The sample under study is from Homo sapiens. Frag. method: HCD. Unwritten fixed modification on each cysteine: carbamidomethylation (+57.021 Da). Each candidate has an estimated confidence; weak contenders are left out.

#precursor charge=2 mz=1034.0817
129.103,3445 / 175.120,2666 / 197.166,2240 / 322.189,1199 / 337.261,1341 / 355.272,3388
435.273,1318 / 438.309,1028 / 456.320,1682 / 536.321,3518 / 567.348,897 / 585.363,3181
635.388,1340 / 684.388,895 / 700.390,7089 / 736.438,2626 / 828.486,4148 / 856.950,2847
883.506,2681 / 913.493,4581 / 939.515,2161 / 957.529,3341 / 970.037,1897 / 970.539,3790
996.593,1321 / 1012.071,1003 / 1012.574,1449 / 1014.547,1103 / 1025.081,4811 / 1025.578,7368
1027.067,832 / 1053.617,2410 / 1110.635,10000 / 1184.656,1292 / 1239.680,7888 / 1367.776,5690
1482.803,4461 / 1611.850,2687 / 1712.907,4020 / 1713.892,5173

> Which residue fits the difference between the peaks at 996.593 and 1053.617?
The gap amounts to 57.024; the matching residue is glycine (G) at residue mass 57.021.

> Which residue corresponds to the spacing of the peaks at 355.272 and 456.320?
For a gap of 101.048, the match is threonine (T), with residue mass 101.048.

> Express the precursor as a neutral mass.
The value is 2066.149 Da, the product of (m/z − 1.00728) and 2.

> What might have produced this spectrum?
KLITEDKEGGLFTVTLFR (almost certain)

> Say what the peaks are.
* 1110.635 = y10
* 1239.680 = y11
* 1025.578 = p-NH3++
* 700.390 = b6
* 1367.776 = y12
* 1025.081 = p-H2O++
* 913.493 = y16++
* 1482.803 = y13
* 828.486 = b7
* 1712.907 = y15
* 970.539 = y17++ isotope
* 536.321 = y4
* 355.272 = b3
* 957.529 = b8
* 585.363 = b5
* 856.950 = y15++
* 1611.850 = y14
* 883.506 = y7
* 175.120 = y1
* 736.438 = y6
* 1053.617 = y9
* 939.515 = b8-H2O
* 970.037 = y17++
* 456.320 = b4
* 337.261 = b3-H2O
* 635.388 = y5
* 996.593 = y8
* 435.273 = y3
* 1184.656 = b11
* 322.189 = y2
* 1014.547 = b9
* 438.309 = b4-H2O
* 567.348 = b5-H2O
* 684.388 = y12++

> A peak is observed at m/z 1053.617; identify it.
Peak m/z 1053.617 -> y9: the last 9 residues (GLFTVTLFR), charge 1+.

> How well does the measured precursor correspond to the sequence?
+3.7 ppm, based on a calculated m/z of 1034.0779.